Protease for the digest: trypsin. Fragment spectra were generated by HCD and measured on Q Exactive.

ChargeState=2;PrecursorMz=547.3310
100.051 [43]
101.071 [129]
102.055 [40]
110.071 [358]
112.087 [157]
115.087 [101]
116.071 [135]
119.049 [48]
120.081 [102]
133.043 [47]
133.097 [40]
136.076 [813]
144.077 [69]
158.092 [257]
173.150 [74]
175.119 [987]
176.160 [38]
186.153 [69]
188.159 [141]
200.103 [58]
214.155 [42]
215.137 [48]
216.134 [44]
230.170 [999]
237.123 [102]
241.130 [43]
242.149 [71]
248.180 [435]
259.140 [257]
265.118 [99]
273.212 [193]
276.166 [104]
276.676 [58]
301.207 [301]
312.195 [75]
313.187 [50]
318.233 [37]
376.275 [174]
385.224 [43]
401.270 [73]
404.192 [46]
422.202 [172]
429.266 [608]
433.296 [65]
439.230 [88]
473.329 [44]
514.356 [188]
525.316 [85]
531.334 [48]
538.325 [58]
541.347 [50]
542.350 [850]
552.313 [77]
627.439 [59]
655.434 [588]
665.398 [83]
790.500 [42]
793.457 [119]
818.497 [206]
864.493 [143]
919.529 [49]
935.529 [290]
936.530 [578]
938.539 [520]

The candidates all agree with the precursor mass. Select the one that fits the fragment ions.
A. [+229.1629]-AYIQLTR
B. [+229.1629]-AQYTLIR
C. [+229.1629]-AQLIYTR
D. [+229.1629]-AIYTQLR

C

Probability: 0.99
Annotated peaks: whole tag = 230.17; y1+ = 175.12; b3+ = 542.35; imm(Y) = 136.08; b2+ = 429.27; b4+ = 655.43; b1+ = 301.21; y2-NH3+ = 259.14; y1-NH3+ = 158.09; b5+ = 818.50; a1+ = 273.21; a3+ = 514.36; y3-NH3+ = 422.20; imm(R-NH3) = 112.09; imm(Q) = 101.07; y6+ = 793.46; y2+ = 276.17; int YT-CO = 237.12; int YT = 265.12; y3+ = 439.23; y5+ = 665.40; y4+ = 552.31; a2+ = 401.27; int QL = 242.15; a4+ = 627.44; precursor-H2O++ = 538.33; int QL-CO = 214.16; a5+ = 790.50